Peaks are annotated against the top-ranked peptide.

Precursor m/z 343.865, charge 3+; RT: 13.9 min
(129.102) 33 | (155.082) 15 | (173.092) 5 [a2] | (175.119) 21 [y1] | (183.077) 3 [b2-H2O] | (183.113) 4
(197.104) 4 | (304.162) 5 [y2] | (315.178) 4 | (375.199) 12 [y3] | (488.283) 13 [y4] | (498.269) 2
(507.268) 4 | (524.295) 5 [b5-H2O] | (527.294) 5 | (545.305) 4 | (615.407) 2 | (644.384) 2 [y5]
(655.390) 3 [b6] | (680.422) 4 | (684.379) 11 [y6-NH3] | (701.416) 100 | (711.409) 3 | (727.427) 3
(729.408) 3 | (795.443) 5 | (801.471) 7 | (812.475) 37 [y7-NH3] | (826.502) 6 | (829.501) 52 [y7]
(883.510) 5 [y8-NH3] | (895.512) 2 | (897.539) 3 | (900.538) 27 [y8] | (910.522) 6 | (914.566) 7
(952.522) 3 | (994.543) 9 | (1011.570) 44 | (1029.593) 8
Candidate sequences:
* EAKGRLAER: secure, 99%
Modified residues: none; Elemental formula: C42H76N16O14; Theoretical neutral mass: 1028.5727 Da; Intensity explained: 41%; Cleavages seen: 7 of 8; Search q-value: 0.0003; Protein match: SH3 and PX domain-containing protein 2A (SH3PXD2A, Q5TCZ1); Protein's organism: Homo sapiens; Observed mass: 1028.573 Da

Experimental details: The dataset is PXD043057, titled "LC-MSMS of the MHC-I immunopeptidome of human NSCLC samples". The sample analysed here came from Homo sapiens. Experimental condition: material: lung tumor tissue; clinical group: non-small cell lung carcinoma; extract: MHC class I immunoprecipitation (W6/32), eluted peptides. Digestion: none; peptides measured without protease treatment. MS used: orbitrap.